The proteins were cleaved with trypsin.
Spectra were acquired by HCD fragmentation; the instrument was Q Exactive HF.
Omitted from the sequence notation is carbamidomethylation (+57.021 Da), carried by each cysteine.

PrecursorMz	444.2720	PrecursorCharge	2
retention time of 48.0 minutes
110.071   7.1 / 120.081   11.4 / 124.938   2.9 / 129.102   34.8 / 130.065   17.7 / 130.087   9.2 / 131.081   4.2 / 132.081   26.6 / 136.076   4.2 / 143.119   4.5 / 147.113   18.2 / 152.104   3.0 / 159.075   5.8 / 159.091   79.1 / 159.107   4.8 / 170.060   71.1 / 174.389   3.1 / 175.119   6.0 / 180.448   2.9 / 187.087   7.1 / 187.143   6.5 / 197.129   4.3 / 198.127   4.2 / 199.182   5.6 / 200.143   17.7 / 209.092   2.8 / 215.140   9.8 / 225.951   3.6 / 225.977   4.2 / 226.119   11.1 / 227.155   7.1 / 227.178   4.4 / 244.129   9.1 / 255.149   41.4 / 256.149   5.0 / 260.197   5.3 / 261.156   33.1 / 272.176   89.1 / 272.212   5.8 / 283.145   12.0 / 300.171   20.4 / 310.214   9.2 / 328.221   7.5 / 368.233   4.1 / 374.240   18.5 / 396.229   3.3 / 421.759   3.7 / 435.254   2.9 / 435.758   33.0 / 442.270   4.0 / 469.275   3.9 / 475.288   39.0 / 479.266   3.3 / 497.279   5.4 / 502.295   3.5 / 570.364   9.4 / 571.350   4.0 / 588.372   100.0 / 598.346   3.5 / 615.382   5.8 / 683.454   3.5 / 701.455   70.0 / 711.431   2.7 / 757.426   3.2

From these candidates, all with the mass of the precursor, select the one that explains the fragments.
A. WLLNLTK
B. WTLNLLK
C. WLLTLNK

C fits best. b and y ions matched to peaks: 5 for A, 3 for B and 7 for C.

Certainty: 99%
Assigned peaks: 129.102 = y1-H2O, 130.087 = y1-NH3, 147.113 = y1, 159.091 = immonium W, 187.143 = LT-CO internal, 197.129 = LT-H2O internal, 215.140 = LT internal, 244.129 = y2-NH3, 261.156 = y2, 272.176 = a2, 300.171 = b2, 310.214 = LLT-H2O internal, 328.221 = LLT internal, 374.240 = y3, 435.758 = parent-NH3^2+, 475.288 = y4, 570.364 = y5-H2O, 571.350 = y5-NH3, 588.372 = y5, 701.455 = y6